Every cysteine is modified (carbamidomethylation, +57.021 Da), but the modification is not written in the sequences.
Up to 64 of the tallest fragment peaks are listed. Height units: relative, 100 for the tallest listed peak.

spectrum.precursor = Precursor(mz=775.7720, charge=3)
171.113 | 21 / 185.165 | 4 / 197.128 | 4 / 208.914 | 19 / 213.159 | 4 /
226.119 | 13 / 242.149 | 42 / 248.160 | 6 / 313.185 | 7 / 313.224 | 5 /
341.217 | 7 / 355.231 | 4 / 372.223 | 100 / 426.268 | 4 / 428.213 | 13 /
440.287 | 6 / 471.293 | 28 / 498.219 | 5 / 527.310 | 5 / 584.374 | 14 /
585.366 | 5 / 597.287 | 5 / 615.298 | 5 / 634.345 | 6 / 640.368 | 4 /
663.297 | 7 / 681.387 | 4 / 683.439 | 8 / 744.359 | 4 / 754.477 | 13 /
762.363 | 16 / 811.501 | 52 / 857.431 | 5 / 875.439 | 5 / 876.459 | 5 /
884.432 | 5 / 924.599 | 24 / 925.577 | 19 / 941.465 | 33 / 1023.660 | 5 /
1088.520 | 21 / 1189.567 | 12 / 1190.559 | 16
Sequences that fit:
1. FSVEEAVLQADLVIGAVLVPGAK [confident]
PTMs: none; Precursor mass error: -2.1 ppm; Explained intensity: 69%; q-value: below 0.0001; Protein's organism: Amycolatopsis mediterranei; Neutral mass: 2324.294 Da; Order not fixed by the main ion series: F1-A6, Q9-D11, P20-K23
Peak assignments:
171.113,int(AV)
185.165,int(VL-CO)
197.128,int(VP)
213.159,int(VL)
226.119,int(PGA)
242.149,int(LQ)
313.185,int(LQA)
341.217,int(VLQ)
372.223,y4
428.213,int(LQAD)
471.293,y5
584.374,y6
663.297,b6
683.439,y7
744.359,b7-H2O
754.477,y8
762.363,b7
811.501,y9
857.431,b8-H2O
875.439,b8
924.599,y10
1023.660,y11
1189.567,b11

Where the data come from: Organism of origin: Amycolatopsis mediterranei S699. Sample details: material: cells. Digest: trypsin. Acquired on Q Exactive.